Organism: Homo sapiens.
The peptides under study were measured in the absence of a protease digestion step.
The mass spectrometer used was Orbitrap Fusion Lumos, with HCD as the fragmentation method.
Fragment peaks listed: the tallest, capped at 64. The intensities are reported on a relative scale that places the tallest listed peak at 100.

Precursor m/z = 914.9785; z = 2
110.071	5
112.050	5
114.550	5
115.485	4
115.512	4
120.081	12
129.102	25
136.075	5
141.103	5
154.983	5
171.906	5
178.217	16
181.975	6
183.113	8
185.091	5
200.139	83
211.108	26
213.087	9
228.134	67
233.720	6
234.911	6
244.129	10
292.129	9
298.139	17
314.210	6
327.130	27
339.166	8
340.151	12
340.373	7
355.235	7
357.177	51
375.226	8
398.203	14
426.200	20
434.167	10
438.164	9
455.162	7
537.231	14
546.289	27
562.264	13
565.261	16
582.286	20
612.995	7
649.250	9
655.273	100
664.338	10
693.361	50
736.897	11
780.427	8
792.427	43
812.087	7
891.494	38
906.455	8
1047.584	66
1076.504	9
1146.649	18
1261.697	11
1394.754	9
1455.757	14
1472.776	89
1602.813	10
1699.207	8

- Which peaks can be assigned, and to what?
  y3	375.226
y5	546.289
y6	693.361
y7	792.427
y8	891.494
y10	1047.584
y11	1146.649
y14	1472.776
y14(2+)	736.897
b2	228.134
b3	357.177
y14-NH3	1455.757
b2-NH3	211.108
b3-H2O	339.166
b3-NH3	340.151
a2	200.139
prec-NH3(2+)	906.455
internal PD-CO	185.091
internal PD	213.087
internal DK	244.129
internal PDN	327.130
internal VGVV	355.235
internal PDNV	426.200
internal FGND	434.167
internal PDNVGV	582.286
imm F	120.081

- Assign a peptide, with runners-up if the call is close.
  NLEPDNVGVVVFGNDKL
Conf.: 99%

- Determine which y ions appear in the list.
  y3, y5, y6, y7, y8, y10, y11 and y14.

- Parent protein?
  ATP synthase F(1) complex subunit alpha, mitochondrial (ATP5F1A, P25705), residues 108 to 124.

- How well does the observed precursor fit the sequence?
  Error +3.2 ppm vs. calculated m/z 914.9756.

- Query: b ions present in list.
  b2 and b3.